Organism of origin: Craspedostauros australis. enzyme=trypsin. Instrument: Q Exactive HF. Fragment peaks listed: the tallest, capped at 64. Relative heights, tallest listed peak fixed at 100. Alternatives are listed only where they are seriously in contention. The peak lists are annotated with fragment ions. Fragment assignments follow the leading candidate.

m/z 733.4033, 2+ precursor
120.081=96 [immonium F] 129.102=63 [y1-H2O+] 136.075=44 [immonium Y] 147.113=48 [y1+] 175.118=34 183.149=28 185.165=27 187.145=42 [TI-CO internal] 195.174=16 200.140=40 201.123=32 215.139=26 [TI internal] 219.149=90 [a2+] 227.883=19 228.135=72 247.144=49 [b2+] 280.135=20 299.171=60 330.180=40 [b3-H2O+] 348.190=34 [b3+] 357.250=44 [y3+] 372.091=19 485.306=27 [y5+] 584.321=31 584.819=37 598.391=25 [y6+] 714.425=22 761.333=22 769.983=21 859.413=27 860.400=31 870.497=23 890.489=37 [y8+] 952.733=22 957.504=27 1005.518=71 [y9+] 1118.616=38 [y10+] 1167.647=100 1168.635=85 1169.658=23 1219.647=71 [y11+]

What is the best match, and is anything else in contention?
VFTIDYELGAPIK, probability 99%

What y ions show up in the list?
y1, y3, y5, y6, y8, y9, y10 and y11.

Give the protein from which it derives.
C2 domain-containing protein (CAUS1442_LOCUS6954, A0A7R9ZNI9), residues 30 to 42 (not unique: other genes encoding it, 1).